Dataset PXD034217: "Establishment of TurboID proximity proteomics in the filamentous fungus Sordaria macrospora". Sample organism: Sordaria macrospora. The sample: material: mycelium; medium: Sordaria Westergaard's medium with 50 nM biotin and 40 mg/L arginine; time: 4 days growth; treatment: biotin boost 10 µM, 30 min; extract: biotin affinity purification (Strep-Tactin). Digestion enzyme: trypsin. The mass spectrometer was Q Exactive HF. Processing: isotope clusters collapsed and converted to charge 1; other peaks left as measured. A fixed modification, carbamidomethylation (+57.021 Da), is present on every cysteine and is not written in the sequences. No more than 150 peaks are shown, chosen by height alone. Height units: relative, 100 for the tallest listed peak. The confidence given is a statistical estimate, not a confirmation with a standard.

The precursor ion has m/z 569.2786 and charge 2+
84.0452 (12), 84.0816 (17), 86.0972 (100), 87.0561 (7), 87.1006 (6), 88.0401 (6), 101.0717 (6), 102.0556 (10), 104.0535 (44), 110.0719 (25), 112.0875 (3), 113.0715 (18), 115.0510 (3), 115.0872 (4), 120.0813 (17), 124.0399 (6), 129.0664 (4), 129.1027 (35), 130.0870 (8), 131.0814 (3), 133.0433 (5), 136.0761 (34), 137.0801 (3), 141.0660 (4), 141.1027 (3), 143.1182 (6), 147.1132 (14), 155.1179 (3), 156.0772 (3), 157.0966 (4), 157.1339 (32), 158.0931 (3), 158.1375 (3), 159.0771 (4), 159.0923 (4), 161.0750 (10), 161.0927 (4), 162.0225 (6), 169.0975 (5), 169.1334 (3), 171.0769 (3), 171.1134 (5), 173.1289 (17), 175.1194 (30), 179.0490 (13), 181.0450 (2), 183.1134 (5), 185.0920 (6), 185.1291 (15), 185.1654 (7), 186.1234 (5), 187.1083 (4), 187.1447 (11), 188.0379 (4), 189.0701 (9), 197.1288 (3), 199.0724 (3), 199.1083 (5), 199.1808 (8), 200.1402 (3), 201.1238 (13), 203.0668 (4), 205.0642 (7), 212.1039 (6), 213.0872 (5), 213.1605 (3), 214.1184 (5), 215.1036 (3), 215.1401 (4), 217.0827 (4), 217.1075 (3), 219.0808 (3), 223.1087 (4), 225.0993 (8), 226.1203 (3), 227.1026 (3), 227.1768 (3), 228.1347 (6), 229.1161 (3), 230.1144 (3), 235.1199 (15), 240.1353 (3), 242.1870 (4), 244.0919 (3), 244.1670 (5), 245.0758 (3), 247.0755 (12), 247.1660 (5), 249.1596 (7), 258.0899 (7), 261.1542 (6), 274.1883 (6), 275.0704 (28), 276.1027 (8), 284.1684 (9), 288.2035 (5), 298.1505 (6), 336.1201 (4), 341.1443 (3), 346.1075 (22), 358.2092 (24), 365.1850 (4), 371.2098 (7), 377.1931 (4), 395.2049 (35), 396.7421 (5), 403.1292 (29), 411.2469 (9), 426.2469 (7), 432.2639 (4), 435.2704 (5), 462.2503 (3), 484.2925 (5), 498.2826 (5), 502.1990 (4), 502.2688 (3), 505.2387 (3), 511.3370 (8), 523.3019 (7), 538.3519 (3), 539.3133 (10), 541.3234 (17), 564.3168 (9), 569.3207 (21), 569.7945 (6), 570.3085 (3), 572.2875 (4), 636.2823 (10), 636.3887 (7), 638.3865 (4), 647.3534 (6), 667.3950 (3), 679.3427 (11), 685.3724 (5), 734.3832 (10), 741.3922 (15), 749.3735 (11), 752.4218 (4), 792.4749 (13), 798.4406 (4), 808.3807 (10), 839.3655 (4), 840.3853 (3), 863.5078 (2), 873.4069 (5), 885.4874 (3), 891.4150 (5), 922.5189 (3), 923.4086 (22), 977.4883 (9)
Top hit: GMSLIM[Oxidation]MPNK - tentative; GMSLIMM[Oxidation]PNK - tentative
These differ only in where the modification sits.
Protein's organism: Sordaria macrospora
Fragment assignments for the first candidate: 84.0816 K-17 immonium, 86.0972 L/I immonium, 87.0561 N immonium, 87.1006 L/I immonium 13C, 104.0535 M immonium, 129.1027 y1-18, 130.0870 y1-17, 147.1132 y1, 161.0750 a2, 189.0701 b2, 258.0899 b3-18, 261.1542 y2, 276.1027 b3, 358.2092 y3, 502.2688 b5, 572.2875 y5-64, 636.2823 y5, 685.3724 y6-64, 749.3735 y6, 885.4874 y8-64